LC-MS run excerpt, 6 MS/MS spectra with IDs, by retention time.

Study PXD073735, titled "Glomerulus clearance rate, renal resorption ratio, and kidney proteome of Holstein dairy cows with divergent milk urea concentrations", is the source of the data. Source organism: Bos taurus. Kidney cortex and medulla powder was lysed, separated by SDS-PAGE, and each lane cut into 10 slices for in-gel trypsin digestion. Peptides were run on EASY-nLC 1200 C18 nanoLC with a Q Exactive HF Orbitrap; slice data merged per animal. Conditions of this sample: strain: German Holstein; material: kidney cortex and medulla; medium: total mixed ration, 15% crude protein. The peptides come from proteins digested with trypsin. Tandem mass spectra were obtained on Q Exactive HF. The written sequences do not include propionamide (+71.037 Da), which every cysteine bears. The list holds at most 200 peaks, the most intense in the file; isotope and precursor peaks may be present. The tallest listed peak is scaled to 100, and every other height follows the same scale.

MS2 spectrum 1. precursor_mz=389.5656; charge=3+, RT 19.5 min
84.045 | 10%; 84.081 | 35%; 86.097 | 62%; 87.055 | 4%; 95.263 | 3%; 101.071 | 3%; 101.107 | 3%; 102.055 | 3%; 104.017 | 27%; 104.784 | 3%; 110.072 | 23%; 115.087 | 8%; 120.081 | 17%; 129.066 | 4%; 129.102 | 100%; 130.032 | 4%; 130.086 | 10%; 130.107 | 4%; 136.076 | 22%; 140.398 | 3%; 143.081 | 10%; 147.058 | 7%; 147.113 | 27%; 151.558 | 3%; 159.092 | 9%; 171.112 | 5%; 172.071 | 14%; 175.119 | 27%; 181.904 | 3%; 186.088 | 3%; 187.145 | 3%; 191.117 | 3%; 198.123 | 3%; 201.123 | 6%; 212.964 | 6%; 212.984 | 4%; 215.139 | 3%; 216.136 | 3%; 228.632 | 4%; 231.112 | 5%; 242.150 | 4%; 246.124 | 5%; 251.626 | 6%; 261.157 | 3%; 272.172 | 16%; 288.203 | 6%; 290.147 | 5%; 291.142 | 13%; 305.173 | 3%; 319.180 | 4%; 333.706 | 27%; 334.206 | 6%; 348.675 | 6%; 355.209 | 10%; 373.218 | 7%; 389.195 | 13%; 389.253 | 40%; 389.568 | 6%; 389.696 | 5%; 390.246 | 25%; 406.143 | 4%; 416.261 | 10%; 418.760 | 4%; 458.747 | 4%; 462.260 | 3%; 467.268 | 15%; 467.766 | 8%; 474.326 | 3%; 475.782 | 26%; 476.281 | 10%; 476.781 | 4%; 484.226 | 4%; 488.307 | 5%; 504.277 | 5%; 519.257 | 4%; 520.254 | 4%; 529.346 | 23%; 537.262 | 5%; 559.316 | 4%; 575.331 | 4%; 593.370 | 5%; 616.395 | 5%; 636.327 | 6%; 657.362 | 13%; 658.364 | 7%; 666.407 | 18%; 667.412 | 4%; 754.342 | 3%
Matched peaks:
* 175.119 = y1
* 288.203 = y2
* 416.261 = y3
* 529.346 = y4
* 666.407 = y5
* 333.706 = y5(2+)
* 418.760 = y7(2+)
* 475.782 = y8(2+)
* 216.136 = b2
* 319.180 = b6(2+)
* 467.268 = y8-NH3(2+)
* 198.123 = b2-H2O
* 84.045 = imm. Q-NH3
* 84.081 = imm. K-NH3
* 86.097 = imm. L/I
* 87.055 = imm. N
* 101.071 = imm. Q
* 101.107 = imm. K
* 110.072 = imm. H
* 334.206 = y5(2+) isotope
* 467.766 = y8-NH3(2+) isotope
* 476.281 = y8(2+) isotope
* 476.781 = y8(2+) 2nd isotope
* 667.412 = y5 isotope
Sequence: SKNGIHLQLR via the M+1 peak (prob. 99%)

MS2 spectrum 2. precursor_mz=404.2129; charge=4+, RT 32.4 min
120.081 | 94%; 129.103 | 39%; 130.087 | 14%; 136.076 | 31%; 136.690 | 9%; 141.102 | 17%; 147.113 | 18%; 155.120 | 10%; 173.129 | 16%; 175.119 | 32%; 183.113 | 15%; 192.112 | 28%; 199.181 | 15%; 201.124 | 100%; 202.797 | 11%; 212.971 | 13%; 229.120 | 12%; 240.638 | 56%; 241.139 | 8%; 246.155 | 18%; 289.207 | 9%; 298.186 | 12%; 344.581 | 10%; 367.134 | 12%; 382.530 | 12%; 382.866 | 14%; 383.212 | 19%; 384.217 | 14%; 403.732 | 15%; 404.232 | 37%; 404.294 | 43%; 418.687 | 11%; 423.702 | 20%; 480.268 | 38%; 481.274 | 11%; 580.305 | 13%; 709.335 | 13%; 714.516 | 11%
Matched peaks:
* 175.119 = y1
* 246.155 = y2
* 383.212 = y3
* 192.112 = y3(2+)
* 480.268 = y4
* 240.638 = y4(2+)
* 709.335 = y6
* 423.702 = y7(2+)
* 580.305 = y10(2+)
* 229.120 = b2
* 201.124 = a2
* 367.134 = internal-HND
* 241.139 = y4(2+) isotope
* 481.274 = y4 isotope
Sequence: DIQPSILHNDPHAR via the M+1 peak (prob. 99%)

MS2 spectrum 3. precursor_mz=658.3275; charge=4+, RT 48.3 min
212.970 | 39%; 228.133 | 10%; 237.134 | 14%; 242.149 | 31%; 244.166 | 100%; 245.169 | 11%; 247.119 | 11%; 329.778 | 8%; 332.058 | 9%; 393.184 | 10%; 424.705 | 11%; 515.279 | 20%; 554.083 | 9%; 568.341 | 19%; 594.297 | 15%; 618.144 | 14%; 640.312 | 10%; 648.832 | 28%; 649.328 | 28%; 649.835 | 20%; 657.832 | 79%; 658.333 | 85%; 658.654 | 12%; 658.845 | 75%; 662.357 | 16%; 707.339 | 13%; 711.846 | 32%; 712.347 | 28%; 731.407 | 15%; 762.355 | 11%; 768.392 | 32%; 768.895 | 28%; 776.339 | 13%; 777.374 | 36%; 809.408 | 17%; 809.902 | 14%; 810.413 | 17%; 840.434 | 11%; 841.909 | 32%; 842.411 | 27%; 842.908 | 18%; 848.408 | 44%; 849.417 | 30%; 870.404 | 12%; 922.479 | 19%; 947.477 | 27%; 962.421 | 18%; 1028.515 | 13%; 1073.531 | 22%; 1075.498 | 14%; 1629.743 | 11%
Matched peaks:
* 244.166 = y2
* 568.341 = y5
* 731.407 = y6
* 711.846 = y12(2+)
* 768.392 = y13(2+)
* 841.909 = y14(2+)
* 515.279 = b5
* 662.357 = b6
* 777.374 = b7
* 848.408 = b8
* 424.705 = b8(2+)
* 947.477 = b9
* 809.902 = y14-CH4SO(2+)
* 228.133 = internal-NI
* 237.134 = internal-HV
* 245.169 = y2 isotope
* 712.347 = y12(2+) isotope
* 768.895 = y13(2+) isotope
* 842.411 = y14(2+) isotope
* 842.908 = y14(2+) 2nd isotope
* 849.417 = b8 isotope
Sequence: KESAVFDAVM(+15.99)ICSGHHVYPNIPK via the M+1 peak (prob. 90%)

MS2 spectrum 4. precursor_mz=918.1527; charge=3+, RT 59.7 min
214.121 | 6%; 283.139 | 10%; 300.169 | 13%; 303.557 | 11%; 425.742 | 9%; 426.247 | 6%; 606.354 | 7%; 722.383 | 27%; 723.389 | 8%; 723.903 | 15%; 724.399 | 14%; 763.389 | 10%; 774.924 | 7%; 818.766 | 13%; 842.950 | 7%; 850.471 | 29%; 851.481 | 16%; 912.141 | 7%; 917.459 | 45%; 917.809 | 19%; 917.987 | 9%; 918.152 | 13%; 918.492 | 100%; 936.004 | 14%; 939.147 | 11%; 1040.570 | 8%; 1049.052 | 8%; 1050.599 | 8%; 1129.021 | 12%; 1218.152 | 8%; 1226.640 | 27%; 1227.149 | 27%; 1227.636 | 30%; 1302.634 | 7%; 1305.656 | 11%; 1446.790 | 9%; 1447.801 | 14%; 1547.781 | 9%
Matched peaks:
* 722.383 = y6
* 850.471 = y7
* 425.742 = y7(2+)
* 1050.599 = y9
* 1446.790 = y13
* 723.903 = y13(2+)
* 842.950 = y15(2+)
* 936.004 = y16(2+)
* 1226.640 = y21(2+)
* 300.169 = b3
* 1305.656 = b11
* 1040.570 = y18-NH3(2+)
* 1218.152 = y21-NH3(2+)
* 283.139 = b3-NH3
* 912.141 = p-NH3(3+)
* 426.247 = y7(2+) isotope
* 723.389 = y6 isotope
* 724.399 = y13(2+) isotope
* 851.481 = y7 isotope
* 1227.149 = y21(2+) isotope
* 1447.801 = y13 isotope
Sequence: GKNPEELIWHTPEGISIKPLYSSR via the M+1 peak (prob. 90%)

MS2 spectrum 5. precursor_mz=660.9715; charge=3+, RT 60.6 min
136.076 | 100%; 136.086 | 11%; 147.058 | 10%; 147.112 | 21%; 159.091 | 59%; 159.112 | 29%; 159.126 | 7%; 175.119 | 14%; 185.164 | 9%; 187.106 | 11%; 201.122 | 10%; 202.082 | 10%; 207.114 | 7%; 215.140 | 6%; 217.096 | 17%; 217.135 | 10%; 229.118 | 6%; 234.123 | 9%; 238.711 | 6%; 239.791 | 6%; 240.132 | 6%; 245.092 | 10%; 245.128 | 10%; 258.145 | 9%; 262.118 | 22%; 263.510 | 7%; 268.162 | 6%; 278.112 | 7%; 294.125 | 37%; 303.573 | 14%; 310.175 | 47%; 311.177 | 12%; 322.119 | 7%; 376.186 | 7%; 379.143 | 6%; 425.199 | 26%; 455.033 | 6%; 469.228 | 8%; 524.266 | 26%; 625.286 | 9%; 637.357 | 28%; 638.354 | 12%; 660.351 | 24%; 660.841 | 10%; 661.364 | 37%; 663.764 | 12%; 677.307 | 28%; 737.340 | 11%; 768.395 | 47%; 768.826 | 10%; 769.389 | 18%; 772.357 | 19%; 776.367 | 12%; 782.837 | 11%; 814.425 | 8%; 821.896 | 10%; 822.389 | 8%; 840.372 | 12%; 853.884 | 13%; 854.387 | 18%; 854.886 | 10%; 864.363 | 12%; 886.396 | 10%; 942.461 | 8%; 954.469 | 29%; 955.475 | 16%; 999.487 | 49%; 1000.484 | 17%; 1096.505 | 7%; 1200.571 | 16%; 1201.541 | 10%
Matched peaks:
* 147.112 = y1
* 310.175 = y2
* 425.199 = y3
* 524.266 = y4
* 637.357 = y5
* 768.395 = y6
* 954.469 = y7
* 737.340 = y11(2+)
* 262.118 = b2
* 376.186 = y6-NH3(2+)
* 469.228 = y7-NH3(2+)
* 245.092 = b2-NH3
* 234.123 = a2
* 202.082 = internal-NS
* 217.135 = internal-MI-CO
* 245.128 = internal-MI
* 278.112 = internal-YN
* 136.076 = imm. Y
* 159.091 = imm. W
* 311.177 = y2 isotope
* 955.475 = y7 isotope
Sequence: FNSGTYNNQWMIVDYK via the M+1 peak (prob. 98%)

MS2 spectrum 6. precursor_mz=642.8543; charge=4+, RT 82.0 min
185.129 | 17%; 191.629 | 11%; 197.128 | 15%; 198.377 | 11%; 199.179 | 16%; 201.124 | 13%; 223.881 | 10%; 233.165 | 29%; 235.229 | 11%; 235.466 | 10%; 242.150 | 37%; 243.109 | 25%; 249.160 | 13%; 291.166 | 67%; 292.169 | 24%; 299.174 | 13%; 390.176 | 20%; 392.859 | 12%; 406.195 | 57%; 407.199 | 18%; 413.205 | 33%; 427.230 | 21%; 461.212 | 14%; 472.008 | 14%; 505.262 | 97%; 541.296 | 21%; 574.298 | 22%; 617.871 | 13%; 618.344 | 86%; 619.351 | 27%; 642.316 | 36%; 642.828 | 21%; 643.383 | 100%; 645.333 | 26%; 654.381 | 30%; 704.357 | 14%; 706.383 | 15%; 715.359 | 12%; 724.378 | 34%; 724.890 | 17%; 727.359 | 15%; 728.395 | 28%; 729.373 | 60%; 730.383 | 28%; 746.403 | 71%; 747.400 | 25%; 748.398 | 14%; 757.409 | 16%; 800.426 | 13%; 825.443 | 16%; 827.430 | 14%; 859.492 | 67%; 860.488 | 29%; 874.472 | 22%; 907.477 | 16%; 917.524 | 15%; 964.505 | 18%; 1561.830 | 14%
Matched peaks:
* 291.166 = y3
* 406.195 = y4
* 505.262 = y5
* 618.344 = y6
* 746.403 = y7
* 859.492 = y8
* 185.129 = b2
* 299.174 = b3
* 427.230 = b4
* 574.298 = b5
* 645.333 = b6
* 907.477 = b8
* 724.378 = b13(2+)
* 728.395 = y7-H2O
* 729.373 = y7-NH3
* 757.409 = y14-H2O(2+)
* 197.128 = internal-PV
* 201.124 = internal-VT
* 242.150 = internal-LQ
* 243.109 = internal-NQ
* 390.176 = internal-NQF
* 413.205 = internal-PVTD
* 461.212 = internal-ANQF
* 292.169 = y3 isotope
* 407.199 = y4 isotope
* 619.351 = y6 isotope
* 730.383 = y7-NH3 isotope
* 747.400 = y7 isotope
* 748.398 = y7 2nd isotope
* 860.488 = y8 isotope
Sequence: LANQFAVYKPVTDLFLQLVDSGK via the M+2 peak (prob. 99%)